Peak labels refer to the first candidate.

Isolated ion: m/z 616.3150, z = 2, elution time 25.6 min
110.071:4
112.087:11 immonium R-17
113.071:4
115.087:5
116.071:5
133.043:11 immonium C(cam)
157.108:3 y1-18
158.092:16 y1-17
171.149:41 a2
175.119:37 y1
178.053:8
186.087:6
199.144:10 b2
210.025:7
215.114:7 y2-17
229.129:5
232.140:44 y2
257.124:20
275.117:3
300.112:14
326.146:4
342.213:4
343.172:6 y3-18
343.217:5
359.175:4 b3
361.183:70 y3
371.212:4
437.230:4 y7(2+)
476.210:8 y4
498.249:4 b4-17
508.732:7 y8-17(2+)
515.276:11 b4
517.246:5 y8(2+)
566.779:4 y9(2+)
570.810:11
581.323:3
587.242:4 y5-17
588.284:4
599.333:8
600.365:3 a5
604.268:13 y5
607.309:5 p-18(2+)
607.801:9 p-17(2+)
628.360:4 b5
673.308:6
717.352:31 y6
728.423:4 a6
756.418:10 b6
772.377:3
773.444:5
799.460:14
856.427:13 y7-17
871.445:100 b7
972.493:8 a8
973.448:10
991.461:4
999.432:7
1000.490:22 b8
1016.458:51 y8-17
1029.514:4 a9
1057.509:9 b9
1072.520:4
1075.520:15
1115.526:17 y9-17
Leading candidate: VVC[Carbamidomethyl]RLQDEGR (confidence 0.99)
Modified residues: carbamidomethylation on C3; Calculated monoisotopic mass: 1230.6139 Da; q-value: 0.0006; Order not shown by the fragments: none

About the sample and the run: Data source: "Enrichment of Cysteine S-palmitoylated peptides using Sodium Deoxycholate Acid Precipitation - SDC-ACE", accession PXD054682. The study's record names Acyrthosiphon pisum and Mus musculus. Recorded for this sample: material: tissue membrane protein fraction (pooled TMT mix of six tissues); tmt channels: kidney, heart, brain, liver, brown adipose tissue, white adipose tissue (2 replicates each), tissue mixture; extract: SDC-ACE enriched de-palmitoylated peptides; method: TMTpro labelling, high pH RP fractionation, Orbitrap Exploris 480, HCD; fraction: high pH fraction 01. The protein sample was treated with trypsin for digestion. Fragmentation technique: HCD.